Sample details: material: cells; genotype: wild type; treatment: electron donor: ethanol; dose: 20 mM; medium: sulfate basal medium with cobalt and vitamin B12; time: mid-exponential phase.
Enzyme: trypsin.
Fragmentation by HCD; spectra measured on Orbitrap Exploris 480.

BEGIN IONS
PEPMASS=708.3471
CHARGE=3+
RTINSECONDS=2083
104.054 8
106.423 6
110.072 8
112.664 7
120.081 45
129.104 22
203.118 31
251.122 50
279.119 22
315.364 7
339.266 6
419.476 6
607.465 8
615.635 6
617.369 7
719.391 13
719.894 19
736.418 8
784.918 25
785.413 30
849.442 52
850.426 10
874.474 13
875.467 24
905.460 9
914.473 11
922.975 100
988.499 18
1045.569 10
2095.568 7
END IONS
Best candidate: FMFEMANIREHVSWIGR
Match probability: 90%
Elemental formula: C96H143N27O24S2; Calculated monoisotopic mass: 2122.0241 Da; Precursor mass error: -2.2 ppm; Share of listed intensity explained: 66%; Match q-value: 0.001; Neutral mass: 2122.019 Da
Fragment matches:
104.054 Imm-M
110.072 Imm-H
120.081 Imm-F
251.122 a2
279.119 b2
719.391 y12++
719.894 y12++ 13C
784.918 y13++
785.413 y13++ 13C
849.442 y14++
922.975 y15++
988.499 y16++